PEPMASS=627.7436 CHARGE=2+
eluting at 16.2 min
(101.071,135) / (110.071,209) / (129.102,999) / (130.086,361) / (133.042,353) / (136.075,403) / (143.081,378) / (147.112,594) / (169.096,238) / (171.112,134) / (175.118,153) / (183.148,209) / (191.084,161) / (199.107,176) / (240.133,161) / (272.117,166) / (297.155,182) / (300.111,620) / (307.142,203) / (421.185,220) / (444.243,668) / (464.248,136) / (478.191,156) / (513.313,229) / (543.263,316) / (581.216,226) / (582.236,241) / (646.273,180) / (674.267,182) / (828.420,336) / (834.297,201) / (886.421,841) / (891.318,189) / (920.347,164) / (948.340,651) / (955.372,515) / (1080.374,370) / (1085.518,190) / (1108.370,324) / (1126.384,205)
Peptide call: C[Pyro-carbamidomethyl]RPNYC[Carbamidomethyl]GGC[Carbamidomethyl]K - 75%
Observed mass: 1253.473 Da
Peak identities: 129.102 = y1-18 | 130.086 = y1-17 | 133.042 = imm. C(cam) | 136.075 = imm. Y | 147.112 = y1 | 272.117 = a2 | 300.111 = b2 | 307.142 = y2 | 421.185 = y4 | 478.191 = y8^2 | 581.216 = y5 | 646.273 = a5 | 674.267 = b5 | 834.297 = b6 | 891.318 = b7 | 920.347 = a8 | 948.340 = b8 | 955.372 = y8 | 1080.374 = a9 | 1108.370 = b9

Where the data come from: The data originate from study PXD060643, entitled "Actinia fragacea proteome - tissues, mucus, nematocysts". Source organism: Actinia fragacea. Recorded for this sample: extract: SDT buffer protein extract, trypsin digest. The protein sample was treated with trypsin for digestion. Measured on Q Exactive HF.